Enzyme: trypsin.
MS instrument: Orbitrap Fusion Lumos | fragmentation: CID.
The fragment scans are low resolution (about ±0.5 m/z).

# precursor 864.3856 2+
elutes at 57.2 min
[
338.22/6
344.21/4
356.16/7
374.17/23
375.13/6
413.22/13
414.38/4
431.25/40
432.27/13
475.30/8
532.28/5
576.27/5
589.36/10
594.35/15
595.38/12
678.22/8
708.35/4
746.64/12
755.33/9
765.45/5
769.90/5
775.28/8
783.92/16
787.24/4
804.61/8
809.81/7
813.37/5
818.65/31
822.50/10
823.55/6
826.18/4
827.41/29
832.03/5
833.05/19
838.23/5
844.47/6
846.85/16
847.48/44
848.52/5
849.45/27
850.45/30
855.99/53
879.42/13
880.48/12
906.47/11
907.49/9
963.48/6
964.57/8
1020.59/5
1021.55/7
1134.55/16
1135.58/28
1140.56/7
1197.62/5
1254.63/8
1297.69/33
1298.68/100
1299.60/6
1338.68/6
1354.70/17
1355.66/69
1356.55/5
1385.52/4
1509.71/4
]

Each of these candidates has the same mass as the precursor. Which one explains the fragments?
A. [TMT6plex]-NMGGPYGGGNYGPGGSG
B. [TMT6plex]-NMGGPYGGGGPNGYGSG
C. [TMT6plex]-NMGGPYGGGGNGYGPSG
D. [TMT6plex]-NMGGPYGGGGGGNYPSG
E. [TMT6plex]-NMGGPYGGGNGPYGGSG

[TMT6plex]-NMGGPYGGGNYGPGGSG, choice A. The number of matched b and y ions is 18 for A, 12 for B, 12 for C, 14 for D and 14 for E.

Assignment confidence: 99%
Peak assignments:
374.17 → y(5)
431.25 → y(6)
594.35 → y(7)
708.35 → y(8)
765.45 → y(9)
822.50 → y(10)
879.42 → y(11)
344.21 → b(1)
475.30 → b(2)
532.28 → b(3)
589.36 → b(4)
849.45 → b(6)
906.47 → b(7)
963.48 → b(8)
1020.59 → b(9)
1134.55 → b(10)
1297.69 → b(11)
1354.70 → b(12)
356.16 → y(5)-H2O
413.22 → y(6)-H2O
576.27 → y(7)-H2O
375.13 → y(5) isotope
414.38 → y(6)-H2O isotope
432.27 → y(6) isotope
823.55 → y(10) isotope